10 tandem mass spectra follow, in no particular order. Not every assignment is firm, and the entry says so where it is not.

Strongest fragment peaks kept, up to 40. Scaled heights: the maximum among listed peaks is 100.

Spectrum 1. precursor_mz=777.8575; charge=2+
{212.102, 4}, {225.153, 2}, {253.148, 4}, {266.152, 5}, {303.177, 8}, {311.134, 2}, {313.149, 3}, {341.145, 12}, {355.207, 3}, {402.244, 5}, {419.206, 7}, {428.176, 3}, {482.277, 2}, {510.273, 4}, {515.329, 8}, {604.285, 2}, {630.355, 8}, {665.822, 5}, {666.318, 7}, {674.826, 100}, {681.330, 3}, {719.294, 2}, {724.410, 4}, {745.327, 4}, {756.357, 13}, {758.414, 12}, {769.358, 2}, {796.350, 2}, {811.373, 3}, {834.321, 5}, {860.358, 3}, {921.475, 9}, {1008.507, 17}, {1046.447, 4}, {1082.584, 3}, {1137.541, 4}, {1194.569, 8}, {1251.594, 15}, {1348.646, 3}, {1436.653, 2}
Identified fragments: y2 +QR 303.177, y3 +V 402.244, y4 +L 515.329, y5 +D 630.355, y6 +Q 758.414, y7 +Y 921.475, y8 +S 1008.507, y9 +E 1137.541, y10 +G 1194.569, y11 +G 1251.594, y12 +P 1348.646, y12^2 674.826, y12-H2O^2 665.822, y12-NH3^2 666.318, PGG internal 212.102, PGGE internal 341.145, PGGES internal 428.176
ID: (carb)-YPGGESYQDLVQR (very high, 99%)
From protein: 6-phosphofructo-2-kinase/fructose-2,6-bisphosphatase 2 (PFKFB2, O60825) | Order not shown by the fragments: Q12-R13

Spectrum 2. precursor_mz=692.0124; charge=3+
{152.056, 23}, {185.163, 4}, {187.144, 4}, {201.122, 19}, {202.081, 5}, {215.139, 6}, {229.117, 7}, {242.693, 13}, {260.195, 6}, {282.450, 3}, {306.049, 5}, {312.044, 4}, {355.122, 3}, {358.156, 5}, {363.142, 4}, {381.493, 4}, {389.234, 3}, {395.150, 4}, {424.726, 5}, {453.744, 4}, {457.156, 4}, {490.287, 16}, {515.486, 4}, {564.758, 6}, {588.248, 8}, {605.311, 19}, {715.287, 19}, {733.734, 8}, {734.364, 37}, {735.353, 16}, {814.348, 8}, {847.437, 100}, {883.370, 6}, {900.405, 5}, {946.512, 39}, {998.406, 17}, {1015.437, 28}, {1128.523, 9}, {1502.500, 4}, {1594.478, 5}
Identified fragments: y2 +LK 260.195, y3 +E 389.234, y4 +T 490.287, y5 +D 605.311, y6 +E 734.364, y7 +I 847.437, y8 +V 946.512, b2 +VE 229.117, b6 715.287, b7 +V 814.348, b9 +SN 1015.437, b10 +L 1128.523, b8-H2O 883.370, b9-NH3 998.406, a2 201.122, SN internal 202.081
ID: VENQEN(deam)VSNLVIEDTELK (low, 45%); else VEN(deam)QENVSNLVIEDTELK (very low, 20%); else VENQ(deam)ENVSNLVIEDTELK (very low, 20%)
The fragments leave the site open.
From protein: Adenylyl cyclase-associated protein 1 (CAP1, Q01518)

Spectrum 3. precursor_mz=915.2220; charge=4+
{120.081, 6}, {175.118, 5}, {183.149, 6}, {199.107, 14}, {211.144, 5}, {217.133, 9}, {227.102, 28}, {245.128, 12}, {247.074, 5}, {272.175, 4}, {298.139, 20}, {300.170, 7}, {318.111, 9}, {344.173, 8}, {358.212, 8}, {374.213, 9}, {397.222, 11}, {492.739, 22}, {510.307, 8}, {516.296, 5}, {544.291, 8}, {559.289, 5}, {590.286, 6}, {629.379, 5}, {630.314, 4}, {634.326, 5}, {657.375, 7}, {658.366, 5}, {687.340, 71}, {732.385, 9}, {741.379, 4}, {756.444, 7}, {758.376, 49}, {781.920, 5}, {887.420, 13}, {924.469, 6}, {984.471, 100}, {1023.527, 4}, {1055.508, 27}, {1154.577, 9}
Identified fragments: y1 +R 175.118, y3 +QA 374.213, y5 +SE 590.286, y6 +P 687.340, y6^2 344.173, y7 +A 758.376, y8 +E 887.420, y9 +P 984.471, y9^2 492.739, y10 +A 1055.508, y11 +V 1154.577, b2 +FP 245.128, b3 +I 358.212, b4 +W 544.291, b5 +I 657.375, b6 +V 756.444, b11^2 634.326, b28^3 1023.527, b13-H2O^2 732.385, b14-H2O^2 781.920, a2 217.133, a4 516.296, a5 629.379, PI-CO internal 183.149, PE-CO internal 199.107, PI internal 211.144, PE internal 227.102, DM internal 247.074, IW-CO internal 272.175, APE internal 298.139, IW internal 300.170, DMA internal 318.111, PIW internal 397.222, PIWI internal 510.307, immonium F 120.081
ID: FPIWIVGSETHLTVFFAKDMALVAPEAPSEQAR (very high, 99%)
From protein: Ubiquitin carboxyl-terminal hydrolase MINDY-3 (MINDY3, Q9H8M7) | Order not shown by the fragments: F1-P2, G7-H11, L12-L22, S29-E30, Q31-A32

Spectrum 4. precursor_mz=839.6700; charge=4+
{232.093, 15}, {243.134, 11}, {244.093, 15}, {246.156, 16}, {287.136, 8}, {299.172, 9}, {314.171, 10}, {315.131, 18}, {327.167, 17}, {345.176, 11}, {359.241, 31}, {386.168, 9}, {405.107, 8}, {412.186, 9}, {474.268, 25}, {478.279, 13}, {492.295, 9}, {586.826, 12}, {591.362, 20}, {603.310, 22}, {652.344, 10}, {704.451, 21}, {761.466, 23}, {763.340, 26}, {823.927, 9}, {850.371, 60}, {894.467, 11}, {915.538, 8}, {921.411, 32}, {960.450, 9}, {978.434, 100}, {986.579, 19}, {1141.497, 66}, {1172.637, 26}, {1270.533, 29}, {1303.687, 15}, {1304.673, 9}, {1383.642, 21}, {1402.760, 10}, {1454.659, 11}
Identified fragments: y2 +AR 246.156, y3 +I 359.241, y4 +D 474.268, y5 +E 603.310, y6 +C(cam) 763.340, y7 +S 850.371, y8 +A 921.411, y9 +G 978.434, y10 +Y 1141.497, y11 +E 1270.533, y13 +AL 1454.659, b5 478.279, b6 +I 591.362, b7 +L 704.451, b8 +G 761.466, b10 +PG 915.538, b11 +A 986.579, b13 +GE 1172.637, b13^2 586.826, b14 +M 1303.687, b14^2 652.344, b15 +V 1402.760, b19^2 894.467, LE internal 243.134, NE internal 244.093, ALE internal 314.171, NEA internal 315.131, NEAA internal 386.168, C(cam)ED internal 405.107, PGAGE internal 412.186
ID: VLGAHILGPGAGEMVNEAALALEYGASC(cam)EDIAR at M+1 (high, 90%)
From protein: Dihydrolipoyl dehydrogenase, mitochondrial (DLD, P09622) | Order not shown by the fragments: V1-H5, P9-G10, G12-E13, N16-A19, A21-L22, A32-R33

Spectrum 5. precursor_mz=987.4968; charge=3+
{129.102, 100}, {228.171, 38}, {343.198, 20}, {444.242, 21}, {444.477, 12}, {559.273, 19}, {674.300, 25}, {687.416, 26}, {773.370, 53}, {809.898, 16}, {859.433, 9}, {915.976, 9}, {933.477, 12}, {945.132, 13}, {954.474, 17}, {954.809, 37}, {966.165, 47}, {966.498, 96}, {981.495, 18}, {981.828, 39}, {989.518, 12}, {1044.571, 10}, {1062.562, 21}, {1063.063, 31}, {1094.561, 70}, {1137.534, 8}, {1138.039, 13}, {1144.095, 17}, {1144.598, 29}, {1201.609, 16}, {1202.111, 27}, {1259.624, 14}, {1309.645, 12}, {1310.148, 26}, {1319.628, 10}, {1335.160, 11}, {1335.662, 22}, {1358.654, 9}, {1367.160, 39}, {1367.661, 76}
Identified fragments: y6 687.416, y9 +LED 1044.571, y11 +C(cam)D 1319.628, y14^2 +GNK 809.898, y15^2 +V 859.433, y16^2 +L 915.976, y19^2 +PM(ox)I 1094.561, y20^2 +V 1144.095, y21^2 +D 1201.609, y23^2 +TD 1309.645, y24^2 +D 1367.160, y25^3 +K 954.474, b2 +VK 228.171, b3 +D 343.198, b4 +T 444.242, b5 +D 559.273, b6 +D 674.300, b7 +V 773.370, b20^2 1137.534, y1-H2O 129.102, y19-CH4SO^2 1062.562, y24-CH4SO^2 1335.160, y24-NH3^2 1358.654, prec-CH4SO^3 966.165, prec-H2O^3 981.495, prec-NH3^3 981.828, y25^3 13C 954.809, prec-CH4SO^3 13C 966.498, y19-CH4SO^2 13C 1063.063, b20^2 13C 1138.039, y20^2 13C 1144.598, y21^2 13C 1202.111, y23^2 13C 1310.148, y24-CH4SO^2 13C 1335.662, y24^2 13C 1367.661
ID: VKDTDDVPM(ox)ILVGNKC(cam)DLEDERVVGK (high, 90%)
Order not shown by the fragments: P8-I10, G13-K15, C16-D17, L18-D20, E21-K26

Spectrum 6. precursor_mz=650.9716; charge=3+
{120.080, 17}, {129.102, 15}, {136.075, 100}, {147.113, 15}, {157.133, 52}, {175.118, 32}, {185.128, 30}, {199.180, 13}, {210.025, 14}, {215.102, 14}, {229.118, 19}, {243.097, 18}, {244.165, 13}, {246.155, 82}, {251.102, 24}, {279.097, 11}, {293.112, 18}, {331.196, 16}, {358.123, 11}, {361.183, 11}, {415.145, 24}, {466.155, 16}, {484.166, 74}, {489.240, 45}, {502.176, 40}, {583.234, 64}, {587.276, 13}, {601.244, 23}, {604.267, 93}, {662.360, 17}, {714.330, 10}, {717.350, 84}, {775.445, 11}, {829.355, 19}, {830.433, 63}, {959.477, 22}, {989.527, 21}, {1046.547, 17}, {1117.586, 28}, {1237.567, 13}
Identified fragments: y1 +R 175.118, y2 +A 246.155, y3 +D 361.183, y4 +Q 489.240, y5 +D 604.267, y6 +I 717.350, y7 +L 830.433, y8 +E 959.477, y10 +DY 1237.567, b2 +(ac)-AE 243.097, b3 +D 358.123, b4 +G 415.145, b5 +S 502.176, b6 +V 601.244, b7 +I 714.330, b8 +D 829.355, b5-H2O 484.166, b6-H2O 583.234, a2 215.102, ID internal 229.118, DY-CO internal 251.102, DY internal 279.097, YE internal 293.112, immonium Y 136.075
ID: (ac)-AEDGSVIDYELIDQDAR (very high, 99%)
From protein: Annexin A2 (ANXA2, P07355) | Order not shown by the fragments: A1-E2

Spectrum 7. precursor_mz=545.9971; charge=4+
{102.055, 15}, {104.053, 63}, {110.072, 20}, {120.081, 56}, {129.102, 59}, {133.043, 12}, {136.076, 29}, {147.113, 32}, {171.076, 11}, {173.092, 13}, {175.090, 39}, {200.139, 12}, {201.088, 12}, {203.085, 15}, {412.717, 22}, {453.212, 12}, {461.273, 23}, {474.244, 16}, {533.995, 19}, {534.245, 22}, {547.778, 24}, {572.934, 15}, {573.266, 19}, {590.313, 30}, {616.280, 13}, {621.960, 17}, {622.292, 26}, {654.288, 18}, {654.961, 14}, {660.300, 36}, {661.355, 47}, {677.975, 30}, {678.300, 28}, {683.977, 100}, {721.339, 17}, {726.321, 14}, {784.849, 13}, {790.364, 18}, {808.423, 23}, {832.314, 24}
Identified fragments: y1 +K 147.113, y4 +DKA 461.273, y8^2 474.244, y12^2 726.321, y13^2 +K 790.364, y14^3 +H 572.934, y15^3 +F 621.960, y16^3 +D 660.300, y17^3 +A 683.977, b2 +MA 203.085, y1-H2O 129.102, y2-H2O 200.139, a2 175.090, immonium E 102.055, immonium M 104.053, immonium H 110.072, immonium F 120.081, y14^3 13C 573.266, y15^3 13C 622.292
ID: MADFHKEEMDDQDKDKAK (very high, 99%)
From protein: Thyroid hormone receptor-associated protein 3 (THRAP3, Q9Y2W1) | Order not shown by the fragments: E7-D10, D11-K14, D15-A17

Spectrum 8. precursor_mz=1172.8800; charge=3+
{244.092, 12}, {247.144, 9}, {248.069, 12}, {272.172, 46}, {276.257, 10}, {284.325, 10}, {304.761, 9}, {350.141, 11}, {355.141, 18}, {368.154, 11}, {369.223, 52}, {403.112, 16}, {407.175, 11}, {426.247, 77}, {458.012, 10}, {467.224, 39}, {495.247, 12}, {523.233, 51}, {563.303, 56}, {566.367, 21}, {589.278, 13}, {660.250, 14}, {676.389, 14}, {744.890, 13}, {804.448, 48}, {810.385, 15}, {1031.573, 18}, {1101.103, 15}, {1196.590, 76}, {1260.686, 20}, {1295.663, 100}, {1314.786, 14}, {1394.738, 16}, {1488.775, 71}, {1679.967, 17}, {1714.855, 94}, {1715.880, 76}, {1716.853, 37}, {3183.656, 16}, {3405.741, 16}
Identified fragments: y2 +PR 272.172, y3 +P 369.223, y4 +G 426.247, y5 +H 563.303, y6 +L 676.389, y7 +Q 804.448, y9 +NI 1031.573, y12 +GTA 1260.686, y14 +PM 1488.775, y14^2 744.890, y16 +PE 1714.855, b6 660.250, DQ internal 244.092, VF internal 247.144, SC(cam) internal 248.069, C(cam)VF internal 407.175
ID: VDSDDQWGEYSC(cam)VFLPEPMGTANIQLHGPPR at M+1 (high, 90%)
From protein: Basigin (BSG, P35613) | Order not shown by the fragments: V1-Q6, W7-L15, P16-E17, P18-M19, G20-A22, N23-I24, P30-R31

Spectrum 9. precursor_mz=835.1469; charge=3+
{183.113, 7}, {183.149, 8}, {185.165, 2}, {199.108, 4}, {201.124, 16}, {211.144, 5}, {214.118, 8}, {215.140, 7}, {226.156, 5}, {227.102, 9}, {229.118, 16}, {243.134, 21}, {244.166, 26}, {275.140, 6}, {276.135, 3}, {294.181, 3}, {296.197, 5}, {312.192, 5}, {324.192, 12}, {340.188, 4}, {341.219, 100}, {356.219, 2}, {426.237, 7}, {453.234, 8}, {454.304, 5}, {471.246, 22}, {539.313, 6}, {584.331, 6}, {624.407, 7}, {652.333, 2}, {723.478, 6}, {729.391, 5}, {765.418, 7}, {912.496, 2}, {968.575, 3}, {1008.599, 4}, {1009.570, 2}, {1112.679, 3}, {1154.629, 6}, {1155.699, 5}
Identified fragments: y2 +PK 244.166, y3 +P 341.219, y4 +I 454.304, y6 +GI 624.407, y7 +V 723.478, y10 +FQ(deam)R 1155.699, b2 +EV 229.118, b4 +IE 471.246, b5 +L 584.331, y2-H2O 226.156, b3-H2O 324.192, b4-H2O 453.234, a2 201.124, LP-CO internal 183.149, PE-CO internal 199.108, LP internal 211.144, LT internal 215.140, PE internal 227.102, IE internal 243.134, PLT-H2O internal 294.181, PLT internal 312.192, ELP internal 340.188, IEL internal 356.219, PLTN internal 426.237, PLTNPE internal 652.333
ID: EVIELPLTNPELFQ(deam)RVGIIPPK (moderate, 75%); else EVIELPLTNPELFQRVGIIPPK at M+1 (very low, 10%); else other (very low, 15%)
The extra dalton could be deamidation or an isotope peak.
From protein: 26S proteasome regulatory subunit 10B (PSMC6, P62333)

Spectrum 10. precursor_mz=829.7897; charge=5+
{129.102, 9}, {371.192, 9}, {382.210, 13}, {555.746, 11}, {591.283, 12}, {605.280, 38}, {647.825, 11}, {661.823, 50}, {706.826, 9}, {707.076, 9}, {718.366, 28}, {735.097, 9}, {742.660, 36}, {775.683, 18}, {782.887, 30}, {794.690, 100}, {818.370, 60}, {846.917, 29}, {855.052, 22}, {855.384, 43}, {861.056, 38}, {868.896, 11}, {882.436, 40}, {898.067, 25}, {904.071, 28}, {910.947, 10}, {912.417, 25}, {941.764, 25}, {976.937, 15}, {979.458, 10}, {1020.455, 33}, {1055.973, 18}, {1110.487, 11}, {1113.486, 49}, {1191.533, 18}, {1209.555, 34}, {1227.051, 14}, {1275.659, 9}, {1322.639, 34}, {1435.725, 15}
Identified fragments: y6^2 382.210, y15^2 868.896, y16^2 +S 912.417, y17^2 +E 976.937, y18^2 +S 1020.455, y19^2 +A 1055.973, y20^2 +D 1113.486, y20^3 742.660, y21^3 +V 775.683, y22^2 +G 1191.533, y22^3 794.690, y23^2 +A 1227.051, y23^3 818.370, y24^3 +Q 861.056, y25^3 +E 904.071, y26^3 +L 941.764, y27^3 +L 979.458, b10 1110.487, b10^2 555.746, b11 +V 1209.555, b11^2 605.280, b12 +L 1322.639, b12^2 661.823, b13 +L 1435.725, b13^2 718.366, b14^2 +E 782.887, b15^2 +Q 846.917, b16^2 +A 882.436, b17^2 +G 910.947, y1-H2O 129.102, LEQ internal 371.192
ID: FLNEHPGGEEVLLEQAGVDASESFEDVGHSSDAREM(ox)LK (high, 90%)
From protein: Cytochrome b5 type B (CYB5B, O43169) | Order not shown by the fragments: F1-E10, F24-D32, A33-K38

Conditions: Biological source: Homo sapiens. The digesting enzyme was trypsin. MS2 fragmentation method: HCD.